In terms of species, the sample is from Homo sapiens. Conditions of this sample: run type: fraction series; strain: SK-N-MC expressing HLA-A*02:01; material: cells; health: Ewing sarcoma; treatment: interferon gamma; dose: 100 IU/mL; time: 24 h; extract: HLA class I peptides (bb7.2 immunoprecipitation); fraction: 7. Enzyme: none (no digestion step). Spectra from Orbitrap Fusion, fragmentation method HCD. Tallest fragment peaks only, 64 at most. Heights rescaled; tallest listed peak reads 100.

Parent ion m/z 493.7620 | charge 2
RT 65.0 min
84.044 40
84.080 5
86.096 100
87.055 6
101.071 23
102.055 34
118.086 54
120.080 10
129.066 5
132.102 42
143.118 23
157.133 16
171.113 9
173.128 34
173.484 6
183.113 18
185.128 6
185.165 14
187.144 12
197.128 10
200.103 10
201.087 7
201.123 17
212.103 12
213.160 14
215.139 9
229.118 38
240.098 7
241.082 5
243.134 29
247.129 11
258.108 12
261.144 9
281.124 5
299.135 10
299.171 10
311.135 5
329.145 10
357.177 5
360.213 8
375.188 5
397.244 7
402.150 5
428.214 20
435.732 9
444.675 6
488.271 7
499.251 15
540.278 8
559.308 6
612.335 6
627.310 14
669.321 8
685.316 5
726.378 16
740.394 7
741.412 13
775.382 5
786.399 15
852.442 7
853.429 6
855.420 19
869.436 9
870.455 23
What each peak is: [(132.102, "y1 +L"), (261.144, "y2 +E"), (360.213, "y3 +V"), (488.271, "y4 +Q"), (559.308, "y5 +A"), (171.113, "b2 +GI"), (299.171, "b3 +Q"), (428.214, "b4 +E"), (499.251, "b5 +A"), (627.310, "b6 +Q"), (726.378, "b7 +V"), (855.420, "b8 +E"), (243.134, "y2-H2O"), (143.118, "a2"), (311.135, "internal-QEA-H2O"), (329.145, "internal-QEA"), (357.177, "internal-QVE"), (84.044, "E-H2O immonium"), (86.096, "L/I immonium"), (101.071, "Q immonium"), (102.055, "E immonium")]
Likeliest peptide: GIQEAQVEL
Reliability: 99%
Formula: C42H71N11O16
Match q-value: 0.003
Residues the ladder does not order: G1-I2